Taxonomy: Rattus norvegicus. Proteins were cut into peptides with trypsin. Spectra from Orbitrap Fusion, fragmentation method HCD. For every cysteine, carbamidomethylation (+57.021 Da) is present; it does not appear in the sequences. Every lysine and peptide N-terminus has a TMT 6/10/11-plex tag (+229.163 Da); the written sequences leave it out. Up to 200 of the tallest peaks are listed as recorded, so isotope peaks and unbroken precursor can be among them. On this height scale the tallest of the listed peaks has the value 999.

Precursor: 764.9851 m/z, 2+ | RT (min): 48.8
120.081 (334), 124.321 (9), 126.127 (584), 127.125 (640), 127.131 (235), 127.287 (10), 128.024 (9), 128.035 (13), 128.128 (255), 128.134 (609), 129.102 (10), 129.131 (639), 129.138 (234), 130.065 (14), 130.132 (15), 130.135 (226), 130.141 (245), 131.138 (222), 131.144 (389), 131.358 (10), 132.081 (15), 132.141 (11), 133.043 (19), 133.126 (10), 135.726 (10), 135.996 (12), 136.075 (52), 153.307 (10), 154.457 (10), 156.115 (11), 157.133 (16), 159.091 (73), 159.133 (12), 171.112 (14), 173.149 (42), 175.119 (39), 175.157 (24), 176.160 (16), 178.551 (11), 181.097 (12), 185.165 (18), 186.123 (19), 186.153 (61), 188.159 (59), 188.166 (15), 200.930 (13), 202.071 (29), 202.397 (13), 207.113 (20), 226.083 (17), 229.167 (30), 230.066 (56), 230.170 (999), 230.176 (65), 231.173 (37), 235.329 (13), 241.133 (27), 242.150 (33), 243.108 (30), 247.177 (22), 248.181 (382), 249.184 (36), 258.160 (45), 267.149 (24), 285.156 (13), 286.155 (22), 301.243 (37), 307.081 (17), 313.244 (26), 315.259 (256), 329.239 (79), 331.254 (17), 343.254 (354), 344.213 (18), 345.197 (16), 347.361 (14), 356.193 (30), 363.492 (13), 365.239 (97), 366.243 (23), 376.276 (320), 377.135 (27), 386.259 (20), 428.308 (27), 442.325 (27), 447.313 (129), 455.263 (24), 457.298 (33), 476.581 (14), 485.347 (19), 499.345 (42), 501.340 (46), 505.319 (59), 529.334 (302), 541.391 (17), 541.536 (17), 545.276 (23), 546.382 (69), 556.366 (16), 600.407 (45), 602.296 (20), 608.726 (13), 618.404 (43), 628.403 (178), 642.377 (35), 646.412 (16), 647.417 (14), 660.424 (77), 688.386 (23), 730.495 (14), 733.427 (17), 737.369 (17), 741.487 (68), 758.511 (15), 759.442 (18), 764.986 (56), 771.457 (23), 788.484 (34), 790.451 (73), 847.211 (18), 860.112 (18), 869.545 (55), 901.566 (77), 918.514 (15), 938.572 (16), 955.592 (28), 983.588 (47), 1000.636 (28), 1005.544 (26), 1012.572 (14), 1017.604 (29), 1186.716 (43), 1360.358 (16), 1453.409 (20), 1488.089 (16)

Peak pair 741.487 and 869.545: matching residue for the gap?
The gap equals 128.058 and corresponds to glutamine (Q), which has a residue mass of 128.059.

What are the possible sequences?
IWVLQNVAK (high)

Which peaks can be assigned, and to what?
230.170  cleaved tag
127.125  reporter ion
129.131  reporter ion
128.134  reporter ion
126.127  reporter ion
131.144  reporter ion
343.254  b1+
376.276  y1+
529.334  b2+
315.259  a1+
128.128  reporter ion
130.141  reporter ion
127.131  reporter ion
129.138  reporter ion
130.135  reporter ion
131.138  reporter ion
628.403  b3+
447.313  y2+
660.424  y4+
901.566  y6+
159.091  imm(W)
546.382  y3+
741.487  b4+
764.986  prec++
869.545  b5+
983.588  b6+
501.340  a2+
600.407  a3+
1186.716  y8+
231.173  cleaved tag iso1
788.484  y5+
356.193  int. LQN
1000.636  y7+
955.592  a6+
455.263  int. VLQN
771.457  y5-NH3+
130.132  reporter ion
285.156  int. NVA

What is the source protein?
Protein prenyltransferase alpha subunit repeat containing 1 (Ptar1, D3ZWG9), residues 286 to 294.